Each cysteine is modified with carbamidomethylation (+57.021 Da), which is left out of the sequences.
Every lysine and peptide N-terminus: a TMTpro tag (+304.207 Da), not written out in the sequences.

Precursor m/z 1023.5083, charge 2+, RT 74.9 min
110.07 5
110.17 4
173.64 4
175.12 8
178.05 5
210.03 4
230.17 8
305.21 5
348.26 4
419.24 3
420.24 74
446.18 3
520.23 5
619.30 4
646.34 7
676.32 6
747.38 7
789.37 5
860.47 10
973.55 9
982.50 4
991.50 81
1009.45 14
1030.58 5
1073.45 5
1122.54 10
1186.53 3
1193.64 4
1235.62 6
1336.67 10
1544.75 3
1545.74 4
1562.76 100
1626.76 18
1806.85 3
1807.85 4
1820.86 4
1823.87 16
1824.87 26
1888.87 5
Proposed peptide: DPETLLGYSM(+15.99)VGCQR
Estimated probability: 0.90
Modifications: oxidation on M10 | Elemental formula: C80[13C]7H141N21[15N]2O29S2 | Monoisotopic mass: 2044.9883 Da | Protein match: Fatty acid synthase (Fasn, P19096) | Protein's organism: Mus musculus | Precursor neutral mass: 2045.002 Da
Ion assignments:
y1	175.12
intact tag	305.21
b1	420.24
y3-NH3	446.18
y4	520.23
y5	619.30
b3	646.34
b4	747.38
y7-CH4SO	789.37
b5	860.47
b6	973.55
p-CH4SO^2	991.50
y9-CH4SO	1009.45
b7	1030.58
y9	1073.45
y10-CH4SO	1122.54
y10	1186.53
b8	1193.64
y11-CH4SO	1235.62
y12-CH4SO	1336.67
y14-CH4SO	1562.76
y14	1626.76

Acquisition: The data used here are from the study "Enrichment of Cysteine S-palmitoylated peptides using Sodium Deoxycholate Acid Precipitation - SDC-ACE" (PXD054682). The study covers Acyrthosiphon pisum and Mus musculus. Carbonate membrane enrichment, NEM blocking of free cysteines, Lys-C/trypsin digestion, TMTpro labelling, SDC acid precipitation, DTT de-palmitoylation and iodoacetamide alkylation, high-pH RP fractionation into 20 fractions; nanoLC C18, Orbitrap Exploris 480, HCD. Recorded for this sample: material: tissue membrane protein fraction (pooled TMT mix of six tissues); tmt channels: kidney, heart, brain, liver, brown adipose tissue, white adipose tissue (2 replicates each), tissue mixture; extract: SDC-ACE enriched de-palmitoylated peptides; method: TMTpro labelling, high pH RP fractionation, Orbitrap Exploris 480, HCD; fraction: high pH fraction 04. Digested with trypsin. The peptide ions were fragmented by HCD.